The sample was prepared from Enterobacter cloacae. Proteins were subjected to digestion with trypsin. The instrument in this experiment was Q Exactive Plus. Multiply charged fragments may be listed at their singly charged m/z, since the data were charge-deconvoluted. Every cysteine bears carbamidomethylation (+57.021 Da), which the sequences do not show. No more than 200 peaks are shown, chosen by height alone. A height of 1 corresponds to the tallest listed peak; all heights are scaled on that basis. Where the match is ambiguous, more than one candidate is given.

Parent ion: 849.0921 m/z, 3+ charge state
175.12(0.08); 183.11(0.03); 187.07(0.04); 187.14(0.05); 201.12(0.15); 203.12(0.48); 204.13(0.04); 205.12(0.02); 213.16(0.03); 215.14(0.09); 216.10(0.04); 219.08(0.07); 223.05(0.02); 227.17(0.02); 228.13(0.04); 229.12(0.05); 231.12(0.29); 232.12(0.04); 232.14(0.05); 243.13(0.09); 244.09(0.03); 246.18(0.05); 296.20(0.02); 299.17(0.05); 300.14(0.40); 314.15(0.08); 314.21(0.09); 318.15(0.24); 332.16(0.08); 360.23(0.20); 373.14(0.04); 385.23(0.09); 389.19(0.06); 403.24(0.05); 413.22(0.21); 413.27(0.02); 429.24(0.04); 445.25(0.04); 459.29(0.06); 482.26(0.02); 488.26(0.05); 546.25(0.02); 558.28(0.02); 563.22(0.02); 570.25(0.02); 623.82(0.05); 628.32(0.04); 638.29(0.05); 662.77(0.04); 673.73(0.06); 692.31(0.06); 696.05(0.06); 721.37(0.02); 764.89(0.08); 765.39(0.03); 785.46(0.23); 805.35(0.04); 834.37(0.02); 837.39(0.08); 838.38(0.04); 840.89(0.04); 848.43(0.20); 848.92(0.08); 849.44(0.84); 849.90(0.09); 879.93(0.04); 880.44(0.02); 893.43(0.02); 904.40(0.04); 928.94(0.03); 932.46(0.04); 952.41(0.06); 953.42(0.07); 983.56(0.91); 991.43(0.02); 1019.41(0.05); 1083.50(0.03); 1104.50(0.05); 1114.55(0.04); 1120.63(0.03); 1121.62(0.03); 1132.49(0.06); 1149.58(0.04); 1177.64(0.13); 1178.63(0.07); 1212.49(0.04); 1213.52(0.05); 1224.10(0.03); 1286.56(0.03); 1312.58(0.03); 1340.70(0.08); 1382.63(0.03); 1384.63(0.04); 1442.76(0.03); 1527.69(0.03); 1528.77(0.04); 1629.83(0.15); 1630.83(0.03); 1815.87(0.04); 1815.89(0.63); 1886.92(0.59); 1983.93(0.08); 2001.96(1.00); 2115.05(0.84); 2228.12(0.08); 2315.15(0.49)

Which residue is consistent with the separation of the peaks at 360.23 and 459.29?
With a residue mass of 99.07, valine (V) matches the gap of 99.06.

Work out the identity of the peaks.
246.18 y2, 360.23 y3, 459.29 y4, 785.46 y7, 983.56 y9, 1120.63 y10, 1177.64 y11, 1340.70 y12, 721.37 y13++, 1528.77 y14, 764.89 y14++, 1629.83 y15, 879.93 y16++, 1815.89 y17, 1886.92 y18, 2001.96 y19, 2115.05 y20, 2228.12 y21, 1114.55 y21++, 2315.15 y22, 231.12 b2, 318.15 b3, 1983.93 y19-H2O, 1149.58 y22-NH3++, 300.14 b3-H2O, 413.22 b4-H2O, 203.12 a2, 183.11 internal SI-H2O, 187.07 internal DA, 201.12 internal SI, 219.08 internal MS, 227.17 internal IL, 228.13 internal QV, 229.12 internal LD, 244.09 internal DAG, 296.20 internal SIL-H2O, 314.15 internal MSI-H2O, 314.21 internal SIL, 332.16 internal MSI, 429.24 internal SILD, 445.25 internal MSIL, 204.13 a2 iso1, 232.12 b2 iso1, 1630.83 y15 iso1

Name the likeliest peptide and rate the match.
VMSILDAGETSTYGHPTPTQVNVK
How sure: very high